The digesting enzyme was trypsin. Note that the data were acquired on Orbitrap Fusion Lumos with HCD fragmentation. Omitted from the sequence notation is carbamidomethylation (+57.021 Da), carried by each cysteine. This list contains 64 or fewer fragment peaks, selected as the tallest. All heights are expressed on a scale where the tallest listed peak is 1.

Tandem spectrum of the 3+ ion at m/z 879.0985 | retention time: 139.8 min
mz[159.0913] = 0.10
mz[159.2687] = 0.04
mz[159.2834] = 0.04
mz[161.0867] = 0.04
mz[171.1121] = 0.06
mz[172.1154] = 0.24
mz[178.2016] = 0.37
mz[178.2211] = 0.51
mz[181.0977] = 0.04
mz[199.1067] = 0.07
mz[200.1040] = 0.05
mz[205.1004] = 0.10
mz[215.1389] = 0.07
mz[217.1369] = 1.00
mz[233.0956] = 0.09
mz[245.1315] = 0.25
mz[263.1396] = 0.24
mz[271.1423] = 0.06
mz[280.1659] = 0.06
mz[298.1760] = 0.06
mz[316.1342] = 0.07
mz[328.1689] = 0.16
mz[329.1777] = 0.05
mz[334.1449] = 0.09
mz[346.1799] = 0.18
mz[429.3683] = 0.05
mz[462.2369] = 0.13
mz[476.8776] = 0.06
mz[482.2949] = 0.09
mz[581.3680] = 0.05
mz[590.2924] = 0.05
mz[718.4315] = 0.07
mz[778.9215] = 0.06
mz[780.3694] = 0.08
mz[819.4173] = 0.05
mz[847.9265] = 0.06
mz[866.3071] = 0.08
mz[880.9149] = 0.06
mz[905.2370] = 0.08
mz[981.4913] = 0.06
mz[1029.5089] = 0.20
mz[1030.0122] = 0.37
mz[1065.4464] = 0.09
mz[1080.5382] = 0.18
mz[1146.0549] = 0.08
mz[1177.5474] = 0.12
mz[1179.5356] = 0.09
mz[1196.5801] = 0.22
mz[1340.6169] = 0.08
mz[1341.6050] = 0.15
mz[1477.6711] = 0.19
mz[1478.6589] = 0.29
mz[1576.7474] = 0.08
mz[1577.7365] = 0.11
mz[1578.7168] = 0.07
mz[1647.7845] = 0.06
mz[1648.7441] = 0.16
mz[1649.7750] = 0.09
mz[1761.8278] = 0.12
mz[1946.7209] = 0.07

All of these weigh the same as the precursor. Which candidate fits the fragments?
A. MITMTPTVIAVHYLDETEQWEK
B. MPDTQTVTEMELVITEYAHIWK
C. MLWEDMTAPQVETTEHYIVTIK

Option A, MITMTPTVIAVHYLDETEQWEK.

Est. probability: 0.99
Peak identities: 159.0913 immonium W, 217.1369 a2, 245.1315 b2, 280.1659 internal PTV-H2O, 298.1760 internal PTV, 316.1342 internal TMT-H2O, 328.1689 b3-H2O, 334.1449 internal TMT, 346.1799 b3, 462.2369 y3, 581.3680 internal PTVIAV, 590.2924 y4, 780.3694 y12-NH3(2+), 880.9149 y14(2+), 1029.5089 y17(2+), 1030.0122 y17(2+) iso1, 1177.5474 y9, 1340.6169 y10, 1477.6711 y11, 1576.7474 y12, 1647.7845 y13